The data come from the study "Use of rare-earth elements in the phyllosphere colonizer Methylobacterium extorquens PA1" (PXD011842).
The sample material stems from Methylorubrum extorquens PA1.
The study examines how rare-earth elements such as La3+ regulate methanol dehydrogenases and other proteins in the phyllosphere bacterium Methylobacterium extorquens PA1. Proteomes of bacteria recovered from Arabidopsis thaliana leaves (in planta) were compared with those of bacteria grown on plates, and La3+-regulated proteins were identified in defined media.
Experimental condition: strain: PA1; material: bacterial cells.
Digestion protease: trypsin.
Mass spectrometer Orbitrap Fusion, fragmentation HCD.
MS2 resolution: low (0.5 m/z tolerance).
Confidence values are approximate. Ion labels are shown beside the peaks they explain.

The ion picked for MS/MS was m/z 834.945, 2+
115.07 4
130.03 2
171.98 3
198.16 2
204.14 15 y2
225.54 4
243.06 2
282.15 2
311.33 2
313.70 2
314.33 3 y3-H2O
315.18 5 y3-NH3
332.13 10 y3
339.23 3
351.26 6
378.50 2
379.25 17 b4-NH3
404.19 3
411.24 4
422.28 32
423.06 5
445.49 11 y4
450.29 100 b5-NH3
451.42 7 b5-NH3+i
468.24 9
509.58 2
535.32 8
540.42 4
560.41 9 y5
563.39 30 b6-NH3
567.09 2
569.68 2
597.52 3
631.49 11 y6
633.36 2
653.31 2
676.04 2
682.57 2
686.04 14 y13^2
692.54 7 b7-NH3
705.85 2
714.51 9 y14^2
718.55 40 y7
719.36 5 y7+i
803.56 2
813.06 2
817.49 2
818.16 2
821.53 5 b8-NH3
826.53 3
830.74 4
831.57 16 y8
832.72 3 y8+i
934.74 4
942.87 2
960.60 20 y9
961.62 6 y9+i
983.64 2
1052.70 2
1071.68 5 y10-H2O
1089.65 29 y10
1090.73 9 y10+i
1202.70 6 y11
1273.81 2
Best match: QIGPALEEISADLQGK [high, 99%]
PTMs: none; Chemical formula: C72H121N19O26; Intensity explained: 73%; Bond coverage: 12 of 15; Protein: Thioredoxin (trxA, A0A1S1P312); Location: 36-51; Stretches of unproven order: Q1-I2, P4-A5, G15-K16